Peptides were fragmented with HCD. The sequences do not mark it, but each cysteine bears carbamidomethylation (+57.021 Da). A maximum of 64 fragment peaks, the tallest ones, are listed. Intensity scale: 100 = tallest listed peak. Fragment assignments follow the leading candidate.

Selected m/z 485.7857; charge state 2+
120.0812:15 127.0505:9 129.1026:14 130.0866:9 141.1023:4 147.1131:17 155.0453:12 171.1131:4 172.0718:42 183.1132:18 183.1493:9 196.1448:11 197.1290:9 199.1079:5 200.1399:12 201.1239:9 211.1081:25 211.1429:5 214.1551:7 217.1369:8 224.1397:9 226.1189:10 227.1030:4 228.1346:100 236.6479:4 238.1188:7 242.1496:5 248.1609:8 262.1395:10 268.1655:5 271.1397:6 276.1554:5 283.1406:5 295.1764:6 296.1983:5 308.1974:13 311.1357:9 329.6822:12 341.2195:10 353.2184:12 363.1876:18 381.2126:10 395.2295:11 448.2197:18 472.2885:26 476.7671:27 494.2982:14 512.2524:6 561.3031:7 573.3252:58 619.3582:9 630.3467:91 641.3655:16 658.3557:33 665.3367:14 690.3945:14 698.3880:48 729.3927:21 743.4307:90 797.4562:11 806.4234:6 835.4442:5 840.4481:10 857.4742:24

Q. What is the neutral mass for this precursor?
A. 969.557 Da = 2 × (m/z − 1.00728).

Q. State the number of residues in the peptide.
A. Length: 9 residues.

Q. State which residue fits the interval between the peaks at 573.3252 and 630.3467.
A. With a residue mass of 57.0215, glycine (G) matches the gap of 57.0215.

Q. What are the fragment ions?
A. 228.1346 b2; 630.3467 y6; 743.4307 y7; 573.3252 y5; 211.1081 b2-NH3; 857.4742 y8; 363.1876 y3; 183.1132 int. LS-H2O; 147.1131 y1; 129.1026 y1-H2O; 200.1399 a2; 341.2195 b3; 381.2126 b4-NH3; 840.4481 y8-NH3; 183.1493 int. PL-CO; 130.0866 y1-NH3; 201.1239 int. LS; 268.1655 int. LGP; 276.1554 y2; 211.1429 int. PL; 171.1131 int. LG

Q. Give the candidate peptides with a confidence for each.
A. LNLGPLSEK (90%)